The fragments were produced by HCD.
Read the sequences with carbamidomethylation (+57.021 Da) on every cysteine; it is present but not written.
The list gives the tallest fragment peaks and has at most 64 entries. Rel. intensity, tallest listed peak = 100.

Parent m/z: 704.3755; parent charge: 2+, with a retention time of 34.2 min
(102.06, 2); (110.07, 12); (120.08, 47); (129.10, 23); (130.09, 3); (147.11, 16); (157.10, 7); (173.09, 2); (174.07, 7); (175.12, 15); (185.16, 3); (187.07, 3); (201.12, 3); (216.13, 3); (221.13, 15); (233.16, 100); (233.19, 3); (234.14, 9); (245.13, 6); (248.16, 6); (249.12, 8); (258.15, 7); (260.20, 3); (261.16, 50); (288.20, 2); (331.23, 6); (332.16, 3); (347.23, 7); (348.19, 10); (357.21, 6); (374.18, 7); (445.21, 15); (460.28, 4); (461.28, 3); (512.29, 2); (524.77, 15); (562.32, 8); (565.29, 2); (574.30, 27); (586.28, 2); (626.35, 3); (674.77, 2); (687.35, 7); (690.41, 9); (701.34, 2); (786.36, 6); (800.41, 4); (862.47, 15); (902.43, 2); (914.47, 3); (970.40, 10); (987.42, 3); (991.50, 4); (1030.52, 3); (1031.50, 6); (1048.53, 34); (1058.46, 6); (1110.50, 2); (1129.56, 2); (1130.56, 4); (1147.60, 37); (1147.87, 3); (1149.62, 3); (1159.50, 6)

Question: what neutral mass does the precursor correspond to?
Take the m/z, subtract 1.00728, multiply what remains by 2, and you get 1406.736 Da.

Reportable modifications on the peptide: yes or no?
No reportable modification.

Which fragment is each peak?
147.11 is y1 +K | 234.14 is y2 +S | 348.19 is y3 +N | 461.28 is y4 +I | 562.32 is y5 +T | 690.41 is y6 +K | 862.47 is y8 +GD | 991.50 is y9 +E | 1048.53 is y10 +G | 524.77 is y10++ | 1147.60 is y11 +V | 574.30 is y11++ | 261.16 is b2 +FI | 129.10 is y1-H2O | 130.09 is y1-NH3 | 216.13 is y2-H2O | 1030.52 is y10-H2O | 1031.50 is y10-NH3 | 1130.56 is y11-NH3 | 565.29 is y11-H2O++ | 233.16 is a2 | 157.10 is int(VG) | 187.07 is int(GE) | 102.06 is immonium E | 120.08 is immonium F

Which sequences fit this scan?
FIVGEGDKTINSK
ID confidence: almost certain, 99%

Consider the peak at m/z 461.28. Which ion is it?
The signal at m/z 461.28 is annotated y4: the last 4 residues (INSK), charge 1+.

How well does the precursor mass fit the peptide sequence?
-2.9 ppm, based on a calculated m/z of 704.3775.

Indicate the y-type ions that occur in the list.
y1, y2, y3, y4, y5, y6, y8, y9, y10 and y11.